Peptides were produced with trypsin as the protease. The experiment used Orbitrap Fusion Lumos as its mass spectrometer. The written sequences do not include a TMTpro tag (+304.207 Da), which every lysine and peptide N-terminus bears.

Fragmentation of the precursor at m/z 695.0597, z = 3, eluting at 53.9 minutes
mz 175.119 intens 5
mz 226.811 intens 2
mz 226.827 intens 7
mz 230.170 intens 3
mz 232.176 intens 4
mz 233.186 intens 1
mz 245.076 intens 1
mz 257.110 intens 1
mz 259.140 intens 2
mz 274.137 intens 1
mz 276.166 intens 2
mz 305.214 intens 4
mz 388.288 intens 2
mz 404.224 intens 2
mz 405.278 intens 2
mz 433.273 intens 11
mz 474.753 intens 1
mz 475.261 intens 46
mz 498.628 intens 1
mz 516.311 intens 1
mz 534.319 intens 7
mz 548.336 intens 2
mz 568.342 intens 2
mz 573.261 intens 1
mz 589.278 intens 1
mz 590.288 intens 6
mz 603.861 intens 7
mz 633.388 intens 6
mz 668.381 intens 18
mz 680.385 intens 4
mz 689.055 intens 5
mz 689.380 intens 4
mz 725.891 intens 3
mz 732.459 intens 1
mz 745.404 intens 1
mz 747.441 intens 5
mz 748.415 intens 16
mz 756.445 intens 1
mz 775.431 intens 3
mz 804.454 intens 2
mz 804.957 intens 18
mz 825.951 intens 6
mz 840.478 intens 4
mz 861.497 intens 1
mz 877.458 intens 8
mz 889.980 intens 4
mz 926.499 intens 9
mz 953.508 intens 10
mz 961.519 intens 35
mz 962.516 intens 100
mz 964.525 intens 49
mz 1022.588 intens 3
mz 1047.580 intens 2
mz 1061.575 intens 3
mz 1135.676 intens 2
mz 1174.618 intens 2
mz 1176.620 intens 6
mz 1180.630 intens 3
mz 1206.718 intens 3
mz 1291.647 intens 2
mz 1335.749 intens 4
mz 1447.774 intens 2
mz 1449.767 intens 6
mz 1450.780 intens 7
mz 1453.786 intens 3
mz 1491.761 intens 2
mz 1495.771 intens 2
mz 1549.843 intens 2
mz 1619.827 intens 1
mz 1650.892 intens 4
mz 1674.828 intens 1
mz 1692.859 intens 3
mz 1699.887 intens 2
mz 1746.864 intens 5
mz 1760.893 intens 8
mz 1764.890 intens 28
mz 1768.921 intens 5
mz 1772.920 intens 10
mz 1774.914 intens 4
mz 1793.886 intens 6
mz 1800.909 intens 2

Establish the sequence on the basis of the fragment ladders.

The precursor m/z of 695.0597 at charge 3+ translates to a neutral mass of 2082.157 Da.

For the y series, read from the C-terminus and start from water plus a proton (19.018):
y1 175.119: +156.101 = R
y2 276.166: +101.047 = T
y3 404.224: +128.058 = Q
y4 475.261: +71.037 = A
y5 590.288: +115.027 = D
y6 1022.588: +432.300 = K(+304.21)
y7 1135.676: +113.088 = L/I
y8 1206.718: +71.042 = A
y9 1335.749: +129.031 = E
y10 1450.780: +115.031 = D
y11 1549.843: +99.063 = V
y12 1650.892: +101.049 = T
Subtracting the last y ion from MH+: 432.27 = Q with the terminal +304.21

Beginning at a proton (1.007), read the b ions from the N-terminus:
b1 433.273: +432.266 = Q with the terminal +304.21
b2 534.319: +101.046 = T
b3 633.388: +99.069 = V
b4 748.415: +115.027 = D
b5 877.458: +129.043 = E
b7 1061.575: +184.117 = possibly A + L/I

For the matched peptide, QTVDEALKDAQTR, the calculated mass is 2082.157 Da. The masses do not tell L from I, so that choice is not read from the ladders.

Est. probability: 0.99
Peaks accounted for:
175.119 y1+ +R
276.166 y2+ +T
404.224 y3+ +Q
475.261 y4+ +A
590.288 y5+ +D
1022.588 y6+ +K
1135.676 y7+ +L
568.342 y7++
1206.718 y8+ +A
603.861 y8++
1335.749 y9+ +E
668.381 y9++
1450.780 y10+ +D
725.891 y10++
1549.843 y11+ +V
775.431 y11++
1650.892 y12+ +T
825.951 y12++
433.273 b1+ +Q
534.319 b2+ +T
633.388 b3+ +V
748.415 b4+ +D
877.458 b5+ +E
1061.575 b7+ +AL
747.441 b8++ +K
804.957 b9++ +D
840.478 b10++ +A
259.140 y2-NH3+
573.261 y5-NH3+
516.311 b2-H2O+
405.278 a1+
689.055 parent-H2O+++
689.380 parent-NH3+++
732.459 internal ALKD
305.214 cleaved tag